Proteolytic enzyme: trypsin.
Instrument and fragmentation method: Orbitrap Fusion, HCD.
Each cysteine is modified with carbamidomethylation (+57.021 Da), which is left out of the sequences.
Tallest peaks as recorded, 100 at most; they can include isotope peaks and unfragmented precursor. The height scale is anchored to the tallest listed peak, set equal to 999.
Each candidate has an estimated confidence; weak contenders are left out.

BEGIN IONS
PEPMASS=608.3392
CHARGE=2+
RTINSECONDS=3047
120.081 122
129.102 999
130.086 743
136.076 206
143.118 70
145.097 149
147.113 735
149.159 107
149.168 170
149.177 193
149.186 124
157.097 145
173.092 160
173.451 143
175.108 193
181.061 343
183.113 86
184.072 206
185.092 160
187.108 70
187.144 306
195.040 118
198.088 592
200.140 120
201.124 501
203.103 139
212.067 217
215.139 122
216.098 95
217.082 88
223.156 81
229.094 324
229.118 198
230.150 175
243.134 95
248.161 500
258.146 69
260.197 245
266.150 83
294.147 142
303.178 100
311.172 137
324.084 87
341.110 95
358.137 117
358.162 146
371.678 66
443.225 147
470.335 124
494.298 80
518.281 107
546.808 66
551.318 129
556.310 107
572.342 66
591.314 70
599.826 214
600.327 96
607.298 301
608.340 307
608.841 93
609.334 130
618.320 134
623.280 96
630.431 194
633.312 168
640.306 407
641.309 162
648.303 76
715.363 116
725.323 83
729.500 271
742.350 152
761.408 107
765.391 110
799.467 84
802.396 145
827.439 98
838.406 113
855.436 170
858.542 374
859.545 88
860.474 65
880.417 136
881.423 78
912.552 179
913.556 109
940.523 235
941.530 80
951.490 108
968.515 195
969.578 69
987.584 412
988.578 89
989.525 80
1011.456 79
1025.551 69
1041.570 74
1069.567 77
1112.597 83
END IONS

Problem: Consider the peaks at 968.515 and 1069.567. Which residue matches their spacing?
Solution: The gap is 101.052, which matches threonine (T), residue mass 101.048.

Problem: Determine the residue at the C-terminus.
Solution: Residue: lysine (K).

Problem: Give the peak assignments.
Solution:
y1 +K	147.11
y2 +T	248.16
y5 +RLI	630.43
y6 +V	729.50
y7 +E	858.54
y8 +E	987.58
y8(2+)	494.30
y9(2+) +N	551.32
b2 +NN	229.09
b3 +E	358.14
b6 +EVR	742.35
b6(2+)	371.68
b7 +L	855.44
b8 +I	968.52
b9 +T	1069.57
y1-18	129.10
y1-17	130.09
y2-18	230.15
y8-18	969.58
b2-17	212.07
b3-17	341.11
b6-17	725.32
b7-17	838.41
b8-17	951.49
a7	827.44
a8	940.52
a9	1041.57
p-17(2+)	599.83
p(2+)	608.34
internal-EEV	358.16
p-17(2+) isotope	600.33
p(2+) isotope	608.84
y7 isotope	859.55
a8 isotope	941.53

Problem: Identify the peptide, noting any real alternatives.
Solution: NNEEVRLITK - confident

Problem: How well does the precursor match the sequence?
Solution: The error is +1.6 ppm relative to the theoretical m/z of 608.3382.

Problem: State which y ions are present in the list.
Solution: y1, y2, y5, y6, y7, y8 and y9.

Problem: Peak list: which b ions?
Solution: b2, b3, b6, b7, b8 and b9.

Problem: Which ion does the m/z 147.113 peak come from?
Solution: That peak, m/z 147.113, is y1: the last residue (K), charge 1+.